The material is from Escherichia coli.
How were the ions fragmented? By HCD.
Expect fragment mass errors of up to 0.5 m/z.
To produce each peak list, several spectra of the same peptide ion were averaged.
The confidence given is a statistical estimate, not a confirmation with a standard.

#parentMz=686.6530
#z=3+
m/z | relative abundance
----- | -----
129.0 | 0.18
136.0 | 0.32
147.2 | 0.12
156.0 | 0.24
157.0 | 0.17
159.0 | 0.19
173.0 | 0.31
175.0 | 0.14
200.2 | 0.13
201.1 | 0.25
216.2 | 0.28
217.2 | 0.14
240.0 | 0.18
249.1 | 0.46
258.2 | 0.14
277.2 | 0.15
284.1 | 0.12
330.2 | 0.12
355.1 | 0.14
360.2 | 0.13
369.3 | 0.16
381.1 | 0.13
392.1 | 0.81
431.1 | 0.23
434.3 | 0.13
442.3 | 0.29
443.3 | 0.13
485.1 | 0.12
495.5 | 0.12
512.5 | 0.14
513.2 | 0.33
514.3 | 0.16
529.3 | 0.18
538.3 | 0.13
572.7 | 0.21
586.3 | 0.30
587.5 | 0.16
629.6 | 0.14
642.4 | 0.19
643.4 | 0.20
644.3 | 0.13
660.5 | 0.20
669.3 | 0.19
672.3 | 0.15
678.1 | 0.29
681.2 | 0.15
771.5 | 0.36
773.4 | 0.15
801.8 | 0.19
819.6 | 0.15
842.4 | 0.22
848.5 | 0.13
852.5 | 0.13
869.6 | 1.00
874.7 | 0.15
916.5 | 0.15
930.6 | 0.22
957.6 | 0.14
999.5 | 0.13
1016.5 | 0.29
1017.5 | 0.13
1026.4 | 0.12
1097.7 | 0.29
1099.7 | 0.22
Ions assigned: y1 = 156.0; a2 = 173.0; b2 = 201.1; y3 = 284.1; b3 = 330.2; y4 = 355.1; y5 = 442.3; y6 = 513.2; b5 = 529.3; y7 = 642.4; y14++ or b6-NH3 = 643.4; b6 = 660.5; y8 = 771.5; b7 or b15++ = 773.4; y9 = 842.4; b17++ = 852.5; b19++ = 916.5; b10 = 1016.5; b10 isotope = 1017.5; y12 = 1099.7
Candidates, best first:
* SIEQAMLDAGLSAEEASAGAH - very high
Mods: none | Species: Escherichia coli | Order taken from the database: S1-I2, Q4-A5, L7-A9, L11-S12